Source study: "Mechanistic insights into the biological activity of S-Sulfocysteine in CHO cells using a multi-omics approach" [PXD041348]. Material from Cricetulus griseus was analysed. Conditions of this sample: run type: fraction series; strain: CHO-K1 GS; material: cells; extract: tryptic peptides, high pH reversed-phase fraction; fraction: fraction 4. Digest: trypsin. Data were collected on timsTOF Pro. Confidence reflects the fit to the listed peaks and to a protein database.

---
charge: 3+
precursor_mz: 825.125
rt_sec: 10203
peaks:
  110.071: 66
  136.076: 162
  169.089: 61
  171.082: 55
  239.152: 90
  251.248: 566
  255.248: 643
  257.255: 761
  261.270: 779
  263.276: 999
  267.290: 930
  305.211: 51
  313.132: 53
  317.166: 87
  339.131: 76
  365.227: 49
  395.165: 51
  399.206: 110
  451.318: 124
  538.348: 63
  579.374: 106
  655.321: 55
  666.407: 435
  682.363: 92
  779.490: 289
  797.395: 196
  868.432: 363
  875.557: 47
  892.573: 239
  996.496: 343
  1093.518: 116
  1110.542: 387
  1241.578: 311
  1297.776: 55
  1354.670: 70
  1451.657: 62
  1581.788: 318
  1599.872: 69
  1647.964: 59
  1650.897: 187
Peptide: [+304.2071]-VYDDAQNMLNILISQK[+304.2071] (0.99)
Monoisotopic mass: 2472.3543 Da; Bond coverage: 12 of 15; Order taken from the database: V1-D3, N10-I11
Peak identities:
m/z 666.407: y(3)
m/z 1110.542: b(7)
m/z 868.432: b(5)
m/z 996.496: b(6)
m/z 1581.788: b(11)
m/z 1241.578: b(8)
m/z 779.490: y(4)
m/z 892.573: y(5)
m/z 797.395: b(4)
m/z 136.076: imm(Y)
m/z 451.318: y(1)
m/z 1093.518: b(7)-NH3
m/z 579.374: y(2)
m/z 682.363: b(3)
m/z 1354.670: b(9)
m/z 1451.657: b(10)-NH3
m/z 305.211: whole tag
m/z 875.557: y(5)-NH3